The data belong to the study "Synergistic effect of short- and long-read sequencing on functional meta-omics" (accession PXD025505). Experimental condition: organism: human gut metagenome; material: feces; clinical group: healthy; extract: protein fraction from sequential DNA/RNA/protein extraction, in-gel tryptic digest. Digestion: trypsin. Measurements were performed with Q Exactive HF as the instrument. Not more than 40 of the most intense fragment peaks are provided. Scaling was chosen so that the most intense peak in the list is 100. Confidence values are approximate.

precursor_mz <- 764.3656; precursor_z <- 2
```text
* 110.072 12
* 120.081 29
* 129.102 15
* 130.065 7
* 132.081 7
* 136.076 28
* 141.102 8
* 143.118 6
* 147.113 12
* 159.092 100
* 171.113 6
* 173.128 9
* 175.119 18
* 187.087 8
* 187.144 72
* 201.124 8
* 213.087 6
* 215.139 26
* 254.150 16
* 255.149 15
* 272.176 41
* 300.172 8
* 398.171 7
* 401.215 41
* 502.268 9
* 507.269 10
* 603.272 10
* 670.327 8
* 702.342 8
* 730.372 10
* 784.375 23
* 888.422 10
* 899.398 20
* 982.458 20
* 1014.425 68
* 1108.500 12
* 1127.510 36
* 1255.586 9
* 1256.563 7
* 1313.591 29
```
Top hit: TIWIDDNYFNAR - 0.99
Chemical formula: C70H98N18O21
Monoisotopic mass: 1526.7154 Da
Intensity explained: 70%
Bond coverage: 8 of 11
Order taken from the database: T1-I2, F9-A11
Assignments: 175.12 (y1) | 507.27 (y4) | 670.33 (y5) | 784.38 (y6) | 899.40 (y7) | 1014.43 (y8) | 1127.51 (y9) | 1313.59 (y10) | 215.14 (b2) | 401.22 (b3) | 187.14 (a2) | 272.18 (internal-IW-CO) | 300.17 (internal-IW) | 120.08 (immonium F) | 136.08 (immonium Y) | 159.09 (immonium W)